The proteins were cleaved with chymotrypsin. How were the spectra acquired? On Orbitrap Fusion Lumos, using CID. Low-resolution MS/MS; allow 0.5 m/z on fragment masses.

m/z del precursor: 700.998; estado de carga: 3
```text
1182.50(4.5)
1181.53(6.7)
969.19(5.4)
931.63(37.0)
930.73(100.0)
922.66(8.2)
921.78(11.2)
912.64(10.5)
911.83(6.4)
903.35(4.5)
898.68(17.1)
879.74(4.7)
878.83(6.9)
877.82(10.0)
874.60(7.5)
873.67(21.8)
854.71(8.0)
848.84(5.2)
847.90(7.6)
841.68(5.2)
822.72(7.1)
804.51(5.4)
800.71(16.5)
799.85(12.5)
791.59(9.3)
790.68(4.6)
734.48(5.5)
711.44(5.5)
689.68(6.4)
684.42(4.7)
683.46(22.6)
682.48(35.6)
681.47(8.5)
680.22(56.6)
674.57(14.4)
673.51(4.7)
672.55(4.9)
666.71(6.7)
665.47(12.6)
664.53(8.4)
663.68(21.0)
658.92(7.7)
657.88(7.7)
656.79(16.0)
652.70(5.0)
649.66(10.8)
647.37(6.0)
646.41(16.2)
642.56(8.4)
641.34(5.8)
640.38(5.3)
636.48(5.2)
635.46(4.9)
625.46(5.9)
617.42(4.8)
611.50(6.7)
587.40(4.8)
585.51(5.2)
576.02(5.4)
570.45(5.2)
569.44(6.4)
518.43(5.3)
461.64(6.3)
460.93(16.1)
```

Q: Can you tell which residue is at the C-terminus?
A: F, phenylalanine.

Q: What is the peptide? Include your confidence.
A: IKNFGEDM(+15.99)DDERLKDLF
Probability: 99%

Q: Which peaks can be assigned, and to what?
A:
m/z 930.73: y15^2
m/z 873.67: y14^2
m/z 663.68: y16^3
m/z 460.93: y7^2
m/z 799.85: y13^2
m/z 649.66: y10^2
m/z 791.59: y6
m/z 1181.53: b10
m/z 576.02: y9^2
m/z 804.51: b7
m/z 518.43: y8^2
m/z 635.46: y5
m/z 617.42: y5-H2O
m/z 1182.50: b10 iso1

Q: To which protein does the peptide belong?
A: Polyadenylate-binding protein 1 (PABPC1, P11940), residues 195 to 211 (shared; other genes: 1).